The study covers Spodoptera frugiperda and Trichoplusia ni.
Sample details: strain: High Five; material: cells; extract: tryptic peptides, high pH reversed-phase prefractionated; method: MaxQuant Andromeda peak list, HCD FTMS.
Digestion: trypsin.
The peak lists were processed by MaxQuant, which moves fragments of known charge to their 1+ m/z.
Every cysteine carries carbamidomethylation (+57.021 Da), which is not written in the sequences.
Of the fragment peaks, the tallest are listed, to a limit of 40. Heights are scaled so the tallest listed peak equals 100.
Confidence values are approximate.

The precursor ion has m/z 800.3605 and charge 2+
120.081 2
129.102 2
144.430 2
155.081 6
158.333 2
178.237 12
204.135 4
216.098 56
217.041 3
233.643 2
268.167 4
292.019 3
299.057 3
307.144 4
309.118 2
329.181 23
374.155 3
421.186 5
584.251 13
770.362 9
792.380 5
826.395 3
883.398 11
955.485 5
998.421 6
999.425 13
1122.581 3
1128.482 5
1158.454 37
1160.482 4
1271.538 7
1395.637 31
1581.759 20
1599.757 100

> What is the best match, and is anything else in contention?
TNLICN[+0.9840]GEIYNCK - 0.99

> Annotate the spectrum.
307.144 (y2) | 421.186 (y3) | 584.251 (y4) | 883.398 (y7) | 998.421 (y8) | 1158.454 (y9) | 1271.538 (y10) | 216.098 (b2) | 329.181 (b3) | 129.102 (y1-H2O)